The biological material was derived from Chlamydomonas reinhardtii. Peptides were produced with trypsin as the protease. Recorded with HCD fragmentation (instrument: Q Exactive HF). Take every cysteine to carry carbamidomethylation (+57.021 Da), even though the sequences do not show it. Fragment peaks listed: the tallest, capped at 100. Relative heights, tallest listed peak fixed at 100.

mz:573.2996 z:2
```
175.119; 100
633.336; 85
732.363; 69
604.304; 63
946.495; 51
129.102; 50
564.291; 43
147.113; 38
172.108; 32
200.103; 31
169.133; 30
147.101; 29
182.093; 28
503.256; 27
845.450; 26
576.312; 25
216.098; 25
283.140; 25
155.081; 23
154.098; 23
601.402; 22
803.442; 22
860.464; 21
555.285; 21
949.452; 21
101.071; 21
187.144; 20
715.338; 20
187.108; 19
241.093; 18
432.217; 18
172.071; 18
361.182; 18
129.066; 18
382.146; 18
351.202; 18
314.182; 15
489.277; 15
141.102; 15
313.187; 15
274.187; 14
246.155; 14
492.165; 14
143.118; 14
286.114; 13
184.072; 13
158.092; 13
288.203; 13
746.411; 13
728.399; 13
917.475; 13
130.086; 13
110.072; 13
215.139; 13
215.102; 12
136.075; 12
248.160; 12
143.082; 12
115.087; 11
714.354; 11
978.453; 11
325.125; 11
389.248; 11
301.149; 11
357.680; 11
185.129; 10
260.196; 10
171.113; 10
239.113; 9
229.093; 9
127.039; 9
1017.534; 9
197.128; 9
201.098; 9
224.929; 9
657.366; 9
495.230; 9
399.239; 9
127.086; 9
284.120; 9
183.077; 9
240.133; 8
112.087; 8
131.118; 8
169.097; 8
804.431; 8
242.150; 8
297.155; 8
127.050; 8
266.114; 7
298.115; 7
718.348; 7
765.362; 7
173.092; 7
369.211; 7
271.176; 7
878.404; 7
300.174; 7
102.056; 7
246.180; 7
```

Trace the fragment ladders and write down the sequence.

For the precursor at m/z 573.2996 in charge state 2+, the neutral mass is 1144.585 Da.

y series, C-terminal end first, starting from the mass of water plus a proton (19.018):
y1 175.119: +156.101 = R
y(n) 361.182: +186.063 = a gap that could be W, or A + D, or E + G
y(n) 432.217: +71.035 = A
y(n) 503.256: +71.039 = A
y(n) 604.304: +101.048 = T
y(n) 732.363: +128.059 = Q
y(n) 845.450: +113.087 = L/I
y(n) 946.495: +101.045 = T
y(n) 1017.534: +71.039 = A
Delta mass, final y ion to intact peptide (MH+): 128.06 = Q

With a proton (1.007) as the starting point, the b ladder from the N-terminus reads:
b2 200.103: +199.096 = a gap that could be A + Q
b3 301.149: +101.046 = T

Sequence with mass gaps: QATLQTAA[186.063]R. L = Leu or Ile.

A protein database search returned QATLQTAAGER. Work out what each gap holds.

Gap 186.063 -> GE (186.064)
Total: 1144.584 Da calculated, 1144.585 Da from the precursor.

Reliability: very high
Fragment assignments: 101.071 (a1), 102.056 (imm(E)), 112.087 (imm(R-NH3)), 158.092 (y1-NH3), 172.108 (a2), 175.119 (y1), 182.093 (b2-H2O), 183.077 (b2-NH3), 200.103 (b2), 283.140 (b3-H2O), 284.120 (b3-NH3), 301.149 (b3), 357.680 (y7-H2O(2+)), 361.182 (y3), 432.217 (y4), 503.256 (y5), 564.291 (parent-H2O(2+)), 604.304 (y6), 714.354 (y7-H2O), 715.338 (y7-NH3), 732.363 (y7), 845.450 (y8), 946.495 (y9), 1017.534 (y10)